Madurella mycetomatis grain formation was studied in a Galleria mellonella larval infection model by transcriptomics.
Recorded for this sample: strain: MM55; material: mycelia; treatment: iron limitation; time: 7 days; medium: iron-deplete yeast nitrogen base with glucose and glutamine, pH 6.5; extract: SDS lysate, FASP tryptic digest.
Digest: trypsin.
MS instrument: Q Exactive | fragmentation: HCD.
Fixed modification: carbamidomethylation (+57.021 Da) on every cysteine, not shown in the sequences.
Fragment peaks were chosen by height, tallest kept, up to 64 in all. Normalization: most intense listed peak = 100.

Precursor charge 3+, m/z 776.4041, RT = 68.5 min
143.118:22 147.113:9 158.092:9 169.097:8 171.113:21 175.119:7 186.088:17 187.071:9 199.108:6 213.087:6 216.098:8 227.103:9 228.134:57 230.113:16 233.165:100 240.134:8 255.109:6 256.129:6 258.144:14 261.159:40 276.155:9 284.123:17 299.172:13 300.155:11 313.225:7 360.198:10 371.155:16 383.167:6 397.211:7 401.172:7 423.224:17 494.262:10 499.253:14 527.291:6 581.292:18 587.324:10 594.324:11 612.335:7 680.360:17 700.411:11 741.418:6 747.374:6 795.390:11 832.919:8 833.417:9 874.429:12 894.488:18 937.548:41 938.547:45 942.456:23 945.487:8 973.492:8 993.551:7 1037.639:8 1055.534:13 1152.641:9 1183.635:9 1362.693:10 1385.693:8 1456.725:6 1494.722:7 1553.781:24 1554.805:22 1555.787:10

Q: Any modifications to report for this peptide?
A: No, there is none to report.

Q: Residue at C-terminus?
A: Lysine, symbol K.

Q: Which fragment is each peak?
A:
147.113 → y_1
233.165 → a_2
256.129 → PAS internal
258.144 → y_2-18
261.159 → b_2
276.155 → y_2
299.172 → INA internal
371.155 → PASD internal
423.224 → y_3
494.262 → y_4
499.253 → PASDK internal
581.292 → y_5
612.335 → PASDKI internal
680.360 → y_6
795.390 → y_7
832.919 → y_15-17(2+)
833.417 → y_15-17(2+)+i
942.456 → y_8
1055.534 → y_9
1183.635 → y_10
1385.693 → y_12
1456.725 → y_13
1553.781 → y_14

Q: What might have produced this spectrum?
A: FIINASQPASDKIFDVSAFEK
Estimated confidence: near certain